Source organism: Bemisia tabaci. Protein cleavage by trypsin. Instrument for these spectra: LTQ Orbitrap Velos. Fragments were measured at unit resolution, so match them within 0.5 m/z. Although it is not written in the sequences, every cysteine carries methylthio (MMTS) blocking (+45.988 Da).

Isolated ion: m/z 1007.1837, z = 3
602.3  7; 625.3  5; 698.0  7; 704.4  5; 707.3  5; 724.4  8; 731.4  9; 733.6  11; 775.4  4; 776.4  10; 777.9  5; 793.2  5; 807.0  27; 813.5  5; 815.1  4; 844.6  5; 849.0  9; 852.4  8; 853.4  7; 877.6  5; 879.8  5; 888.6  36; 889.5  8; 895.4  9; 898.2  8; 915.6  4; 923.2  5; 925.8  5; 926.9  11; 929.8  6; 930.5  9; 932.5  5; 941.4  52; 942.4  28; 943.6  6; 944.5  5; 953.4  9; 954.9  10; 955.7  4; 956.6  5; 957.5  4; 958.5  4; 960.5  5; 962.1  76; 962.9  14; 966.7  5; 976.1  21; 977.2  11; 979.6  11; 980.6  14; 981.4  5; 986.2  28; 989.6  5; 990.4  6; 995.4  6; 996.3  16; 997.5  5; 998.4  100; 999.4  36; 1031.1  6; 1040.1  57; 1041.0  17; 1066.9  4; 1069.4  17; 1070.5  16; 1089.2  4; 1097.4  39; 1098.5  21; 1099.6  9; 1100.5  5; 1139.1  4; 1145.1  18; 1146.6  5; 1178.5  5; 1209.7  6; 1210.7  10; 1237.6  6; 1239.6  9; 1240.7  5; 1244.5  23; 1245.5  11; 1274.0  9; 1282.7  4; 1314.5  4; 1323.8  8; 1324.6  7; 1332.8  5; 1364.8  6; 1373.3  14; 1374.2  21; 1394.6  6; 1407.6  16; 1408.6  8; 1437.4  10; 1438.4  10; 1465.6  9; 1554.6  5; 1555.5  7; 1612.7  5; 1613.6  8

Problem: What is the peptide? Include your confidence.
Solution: ILKGEYDHLPEVAFYM[Oxidation]VGPIEEVVQK - very strong

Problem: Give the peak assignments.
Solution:
ion	m/z
y5	602.3
b13^2	733.6
y13^2	777.9
b14^2	807.0
b15^2	888.6
y8	941.4
y8+i	942.4
b16^2	962.1
y17^2	976.1
y9	998.4
y9+i	999.4
b18^2	1040.1
b9	1069.4
y10	1097.4
y10+i	1098.5
b20^2	1145.1
y11	1244.5
y11+i	1245.5
b22^2	1274.0
b24^2	1373.3
b12	1394.6
y12	1407.6
y12+i	1408.6
b25^2	1437.4
b13	1465.6
y13	1554.6
b14	1612.7

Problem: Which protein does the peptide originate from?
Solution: ATP synthase subunit beta (BEMITA_LOCUS2140, A0A9P0A2J4), residues 486 to 511 (not unique: other genes encoding it, 1).

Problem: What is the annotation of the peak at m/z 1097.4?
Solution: m/z: 1097.4 | Ion: y10 | Description: the last 10 residues (VGPIEEVVQK), charge 1+

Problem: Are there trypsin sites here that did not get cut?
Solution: 1, namely after K3.

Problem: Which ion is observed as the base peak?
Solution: m/z 998.4 is y9: the last 9 residues (GPIEEVVQK), charge 1+.